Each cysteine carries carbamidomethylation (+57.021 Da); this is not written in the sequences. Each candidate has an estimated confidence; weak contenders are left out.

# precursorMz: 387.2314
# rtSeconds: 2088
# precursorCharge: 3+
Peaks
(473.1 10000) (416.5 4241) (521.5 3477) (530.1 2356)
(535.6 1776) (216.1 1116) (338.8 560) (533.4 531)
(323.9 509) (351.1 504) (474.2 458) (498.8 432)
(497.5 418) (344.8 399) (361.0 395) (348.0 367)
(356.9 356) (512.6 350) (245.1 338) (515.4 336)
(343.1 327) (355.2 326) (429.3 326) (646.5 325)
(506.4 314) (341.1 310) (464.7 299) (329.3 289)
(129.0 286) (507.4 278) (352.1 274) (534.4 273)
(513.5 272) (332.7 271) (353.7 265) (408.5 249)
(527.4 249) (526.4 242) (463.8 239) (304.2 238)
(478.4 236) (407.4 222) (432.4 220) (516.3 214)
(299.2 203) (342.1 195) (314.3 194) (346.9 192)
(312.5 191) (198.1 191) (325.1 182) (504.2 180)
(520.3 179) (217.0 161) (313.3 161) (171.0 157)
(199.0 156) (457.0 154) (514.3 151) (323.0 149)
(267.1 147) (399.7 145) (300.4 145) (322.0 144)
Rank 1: TNLGKLTKRE (99%)
Chemical formula: C49H90N16O16; Monoisotopic mass: 1158.6721 Da; Precursor mass error: +0.3 ppm; Explained intensity: 50%; Bond coverage: 7 of 9; Residues the ladder does not order: G4-K5, R9-E10
What each peak is:
y2	304.2
y3	432.4
y4	533.4
y5	646.5
y7++	416.5
y8++	473.1
y9++	530.1
b2	216.1
b3	329.3

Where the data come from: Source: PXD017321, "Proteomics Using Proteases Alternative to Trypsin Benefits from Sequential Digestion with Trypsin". Species sampled: Schizosaccharomyces pombe OY26. Recorded for this sample: strain: oy26; material: whole cell lysate; extract: in-gel digest with GluC. Proteins were cut into peptides with Glu-C. The spectra come from LTQ Orbitrap Elite, and fragmentation was by CID. Fragment m/z values are accurate only to about 0.5.